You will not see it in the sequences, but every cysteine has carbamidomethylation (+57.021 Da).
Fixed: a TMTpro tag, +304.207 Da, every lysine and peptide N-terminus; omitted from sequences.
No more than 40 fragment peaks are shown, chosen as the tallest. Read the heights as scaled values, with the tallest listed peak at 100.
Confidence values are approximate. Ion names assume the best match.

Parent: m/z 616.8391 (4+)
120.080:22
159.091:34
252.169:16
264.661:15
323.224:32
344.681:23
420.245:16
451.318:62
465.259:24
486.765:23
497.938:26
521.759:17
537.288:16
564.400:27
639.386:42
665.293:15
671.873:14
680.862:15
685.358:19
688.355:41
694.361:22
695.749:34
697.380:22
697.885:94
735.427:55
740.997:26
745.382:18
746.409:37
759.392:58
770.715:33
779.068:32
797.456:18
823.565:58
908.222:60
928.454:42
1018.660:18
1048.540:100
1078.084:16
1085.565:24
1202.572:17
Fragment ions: 159.091 (Imm-W), 420.245 (b1+), 451.318 (y1+), 564.400 (y2+), 688.355 (b4+), 697.885 (y9++), 746.409 (y10++), 759.392 (b5+)
Best hit: DGPNALTPPPTTPEWIK and a sodium ion in place of a proton (+21.982 Da), position not fixed by the fragments, probability 0.40; else anything else, probability 0.60
Precursor neutral mass: 2463.327 Da

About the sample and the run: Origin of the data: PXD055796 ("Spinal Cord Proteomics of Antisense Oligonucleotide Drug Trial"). The sample originates from Homo sapiens. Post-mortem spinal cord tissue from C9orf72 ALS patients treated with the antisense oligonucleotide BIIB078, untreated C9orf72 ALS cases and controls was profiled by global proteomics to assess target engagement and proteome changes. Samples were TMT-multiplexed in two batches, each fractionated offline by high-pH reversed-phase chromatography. Recorded for this sample: run type: fraction series; material: spinal cord tissue; extract: high-pH reversed-phase peptide fraction; fraction: 87. Digestion enzyme: trypsin. Acquisition details: instrument Orbitrap Astral, fragmentation HCD.